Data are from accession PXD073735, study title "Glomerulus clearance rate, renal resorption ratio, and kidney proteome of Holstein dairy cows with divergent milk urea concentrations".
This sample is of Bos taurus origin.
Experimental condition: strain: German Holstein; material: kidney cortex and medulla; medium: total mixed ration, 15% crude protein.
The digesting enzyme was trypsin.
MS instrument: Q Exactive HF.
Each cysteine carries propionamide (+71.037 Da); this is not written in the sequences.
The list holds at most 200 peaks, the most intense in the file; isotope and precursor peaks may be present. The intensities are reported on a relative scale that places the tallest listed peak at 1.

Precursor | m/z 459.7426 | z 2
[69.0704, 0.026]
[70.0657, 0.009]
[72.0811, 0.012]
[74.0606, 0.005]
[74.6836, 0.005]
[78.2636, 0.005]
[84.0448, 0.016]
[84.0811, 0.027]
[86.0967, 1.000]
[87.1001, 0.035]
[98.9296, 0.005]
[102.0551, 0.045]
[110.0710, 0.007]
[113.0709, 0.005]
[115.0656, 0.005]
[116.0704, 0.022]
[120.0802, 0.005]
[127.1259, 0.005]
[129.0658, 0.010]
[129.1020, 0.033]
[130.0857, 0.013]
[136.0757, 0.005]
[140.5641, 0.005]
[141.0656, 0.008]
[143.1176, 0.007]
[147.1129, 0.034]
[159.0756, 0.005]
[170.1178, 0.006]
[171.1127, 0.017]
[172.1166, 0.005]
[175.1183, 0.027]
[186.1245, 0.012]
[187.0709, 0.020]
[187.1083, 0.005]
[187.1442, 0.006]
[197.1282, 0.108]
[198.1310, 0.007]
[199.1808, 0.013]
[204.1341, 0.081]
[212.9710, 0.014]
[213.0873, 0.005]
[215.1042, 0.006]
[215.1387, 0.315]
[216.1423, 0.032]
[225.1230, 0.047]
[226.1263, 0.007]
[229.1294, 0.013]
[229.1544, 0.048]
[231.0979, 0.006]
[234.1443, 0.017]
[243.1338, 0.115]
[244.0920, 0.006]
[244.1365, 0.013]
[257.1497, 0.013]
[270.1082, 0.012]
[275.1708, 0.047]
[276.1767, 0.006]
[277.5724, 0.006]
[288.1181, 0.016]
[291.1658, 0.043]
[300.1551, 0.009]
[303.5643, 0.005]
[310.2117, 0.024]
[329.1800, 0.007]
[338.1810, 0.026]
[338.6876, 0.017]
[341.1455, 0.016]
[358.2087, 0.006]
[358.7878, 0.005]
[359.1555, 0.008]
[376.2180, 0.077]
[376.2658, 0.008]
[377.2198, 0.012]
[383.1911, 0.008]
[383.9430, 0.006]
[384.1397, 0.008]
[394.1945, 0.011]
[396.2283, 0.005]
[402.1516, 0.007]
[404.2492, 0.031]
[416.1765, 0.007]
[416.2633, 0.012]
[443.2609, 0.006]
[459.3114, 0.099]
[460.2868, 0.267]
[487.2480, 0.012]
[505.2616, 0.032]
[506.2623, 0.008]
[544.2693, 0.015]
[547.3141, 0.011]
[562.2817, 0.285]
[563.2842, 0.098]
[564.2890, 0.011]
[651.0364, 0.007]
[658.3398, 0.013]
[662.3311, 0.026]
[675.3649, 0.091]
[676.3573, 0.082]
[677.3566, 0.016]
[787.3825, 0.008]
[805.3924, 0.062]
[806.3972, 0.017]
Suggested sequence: IEEELTGK
P(correct): 95%
Other candidates: none
Mods: none
Elemental formula: C39H67N9O16
Mass error: +0.1 ppm
Matched intensity: 53%
Cleavages seen: 5 of 7
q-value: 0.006
Protein: Nuclear pore complex protein Nup85 (NUP85, Q3ZC98)
Protein positions: 85-92
Protein's organism: Bos taurus
Measured neutral mass: 917.471 Da
Residues whose order the peaks leave open: E4-T6
Labelled peaks:
m/z 74.0606: imm(T)
m/z 84.0448: imm(E-H2O)
m/z 84.0811: imm(K-NH3)
m/z 86.0967: imm(L/I)
m/z 87.1001: imm(L/I) isotope
m/z 102.0551: imm(E)
m/z 129.1020: y1-H2O
m/z 130.0857: y1-NH3
m/z 141.0656: int TG-H2O
m/z 147.1129: y1
m/z 159.0756: int TG
m/z 186.1245: y2-H2O
m/z 187.1083: y2-NH3
m/z 204.1341: y2
m/z 215.1387: a2
m/z 216.1423: a2 isotope
m/z 225.1230: b2-H2O
m/z 226.1263: b2-H2O isotope
m/z 243.1338: b2
m/z 244.1365: b2 isotope
m/z 394.1945: y7-H2O 2+
m/z 547.3141: y5
m/z 658.3398: y6-H2O
m/z 676.3573: y6
m/z 677.3566: y6 isotope
m/z 787.3825: y7-H2O
m/z 805.3924: y7
m/z 806.3972: y7 isotope
Probably mixed in: ELIGETAGK [z=2] - y3 275.1708, y4 376.2180, y5 505.2616, y6 562.2817, y7 675.3649